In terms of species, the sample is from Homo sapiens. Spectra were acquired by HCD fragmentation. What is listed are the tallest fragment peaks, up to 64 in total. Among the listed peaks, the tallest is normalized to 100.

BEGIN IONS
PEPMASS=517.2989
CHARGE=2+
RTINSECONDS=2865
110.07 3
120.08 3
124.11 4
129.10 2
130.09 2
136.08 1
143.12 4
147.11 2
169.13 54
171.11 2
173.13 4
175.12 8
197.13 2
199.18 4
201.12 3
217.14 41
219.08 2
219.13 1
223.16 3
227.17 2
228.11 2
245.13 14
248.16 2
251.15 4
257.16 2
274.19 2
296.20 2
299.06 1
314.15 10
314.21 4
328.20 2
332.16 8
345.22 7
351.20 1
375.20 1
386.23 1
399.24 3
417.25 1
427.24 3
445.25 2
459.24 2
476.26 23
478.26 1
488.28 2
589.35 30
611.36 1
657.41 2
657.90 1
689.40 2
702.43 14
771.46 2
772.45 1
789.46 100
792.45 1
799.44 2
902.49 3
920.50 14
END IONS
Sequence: LMSLLMAVR (confident, 99%)
PTMs: none
Intensity explained: 75%
Protein match: Fanconi anemia group E protein (FANCE, Q9HB96)
Location: 98-106
Marked peaks:
175.12 → y(1)
274.19 → y(2)
345.22 → y(3)
476.26 → y(4)
589.35 → y(5)
702.43 → y(6)
789.46 → y(7)
920.50 → y(8)
245.13 → b(2)
332.16 → b(3)
445.25 → b(4)
257.16 → y(2)-17
328.20 → y(3)-17
459.24 → y(4)-17
771.46 → y(7)-18
386.23 → y(7)-18^2+
902.49 → y(8)-18
314.15 → b(3)-18
427.24 → b(4)-18
217.14 → a(2)
417.25 → a(4)
143.12 → int AV-28
171.11 → int AV
173.13 → int SL-28
199.18 → int LL-28
201.12 → int SL
219.08 → int MS
227.17 → int LL
296.20 → int SLL-18
314.21 → int SLL